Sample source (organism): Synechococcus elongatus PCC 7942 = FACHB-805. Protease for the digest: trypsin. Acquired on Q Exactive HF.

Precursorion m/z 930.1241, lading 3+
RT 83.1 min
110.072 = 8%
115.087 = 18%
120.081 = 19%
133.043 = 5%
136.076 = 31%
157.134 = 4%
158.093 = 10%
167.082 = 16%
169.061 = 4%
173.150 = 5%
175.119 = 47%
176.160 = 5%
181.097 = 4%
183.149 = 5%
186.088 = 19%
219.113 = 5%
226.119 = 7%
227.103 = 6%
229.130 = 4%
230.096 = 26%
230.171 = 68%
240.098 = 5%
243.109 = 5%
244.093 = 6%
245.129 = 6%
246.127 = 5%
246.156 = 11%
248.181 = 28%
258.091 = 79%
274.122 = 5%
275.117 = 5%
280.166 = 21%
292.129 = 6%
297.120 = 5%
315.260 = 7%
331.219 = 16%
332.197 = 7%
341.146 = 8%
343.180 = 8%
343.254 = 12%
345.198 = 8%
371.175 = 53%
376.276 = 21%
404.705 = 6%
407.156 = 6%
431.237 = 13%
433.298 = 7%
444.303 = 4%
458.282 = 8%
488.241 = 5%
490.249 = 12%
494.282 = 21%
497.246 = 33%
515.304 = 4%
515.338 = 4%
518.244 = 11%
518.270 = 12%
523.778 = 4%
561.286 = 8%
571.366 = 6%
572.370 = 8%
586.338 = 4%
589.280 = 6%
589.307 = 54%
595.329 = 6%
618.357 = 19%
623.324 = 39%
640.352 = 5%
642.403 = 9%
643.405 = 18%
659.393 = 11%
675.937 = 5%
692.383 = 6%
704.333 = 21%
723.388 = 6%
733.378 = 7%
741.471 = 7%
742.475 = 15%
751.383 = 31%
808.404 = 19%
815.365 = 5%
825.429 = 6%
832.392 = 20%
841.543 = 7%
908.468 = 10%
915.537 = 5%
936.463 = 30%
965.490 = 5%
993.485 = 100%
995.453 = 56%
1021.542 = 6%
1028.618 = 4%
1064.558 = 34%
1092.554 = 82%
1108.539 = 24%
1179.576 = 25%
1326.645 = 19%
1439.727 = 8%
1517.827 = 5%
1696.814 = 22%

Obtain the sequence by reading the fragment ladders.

With m/z 930.1241 and charge 3+, the precursor has a neutral mass of 2787.350 Da.

We read the y series from the C-terminus, starting from water plus a proton (19.018):
y1 175.119: +156.101 = R
y2 246.156: +71.037 = A
y4 431.237: +185.081 = a gap, perhaps A + N, or G + Q
y5 518.270: +87.033 = S
y6 589.307: +71.037 = A
y7 704.333: +115.026 = D
y8 832.392: +128.059 = Q
y9 995.453: +163.061 = Y
y10 1108.539: +113.086 = L/I
y11 1179.576: +71.037 = A
y12 1326.645: +147.069 = F
y13 1439.727: +113.082 = L/I
y15 1696.814: +257.087 = a gap, perhaps C(+57.02) + P, or E + Q
Taking the last y ion from MH+ leaves 1091.54 = an unread stretch

Beginning at a proton (1.007), read the b ions from the N-terminus:
b1 331.219: +330.212 = T with the terminal +229.16
b2 494.282: +163.063 = Y
b3 623.324: +129.042 = E
b4 751.383: +128.059 = Q
b5 808.404: +57.021 = G
b6 936.463: +128.059 = Q
b7 993.485: +57.022 = G
b8 1092.554: +99.069 = V

These steps get as far as (tmt)-TYEQGQGV<257.087>LFALYQDAS<185.081>AR, leaving the gaps open. Each L may be isoleucine.

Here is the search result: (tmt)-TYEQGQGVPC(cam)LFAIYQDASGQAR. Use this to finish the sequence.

257.087 Da is PC(cam), whose residues add up to 257.083.
185.081 Da is GQ, whose residues add up to 185.080.
The whole peptide comes to 2787.349 Da, against 2787.350 measured.

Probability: 0.99
Annotation:
993.485 → b7
1092.554 → b8
258.091 → internal PC(cam)
230.171 → whole tag
995.453 → y9
589.307 → y6
371.175 → internal PC(cam)L
175.119 → y1
623.324 → b3
1064.558 → a8
751.383 → b4
136.076 → Imm-Y
936.463 → b6
230.096 → internal PC(cam)-28
1179.576 → y11
1108.539 → y10
1696.814 → y15
494.282 → b2
704.333 → y7
832.392 → y8
808.404 → b5
186.088 → internal QG
120.081 → Imm-F
1326.645 → y12
331.219 → b1
431.237 → y4
518.270 → y5
518.244 → internal PC(cam)LF
246.156 → y2
158.093 → y1-17
908.468 → a6
1439.727 → y13
332.197 → internal LFA
733.378 → b4-18
723.388 → a4
407.156 → internal YQD
589.280 → internal PC(cam)LFA
292.129 → internal YQ
244.093 → internal QD
595.329 → a3
815.365 → y8-17
246.127 → internal C(cam)L-28
219.113 → internal FA
133.043 → Imm-C(cam)
243.109 → internal GQG
965.490 → a7
274.122 → internal C(cam)L
229.130 → y2-17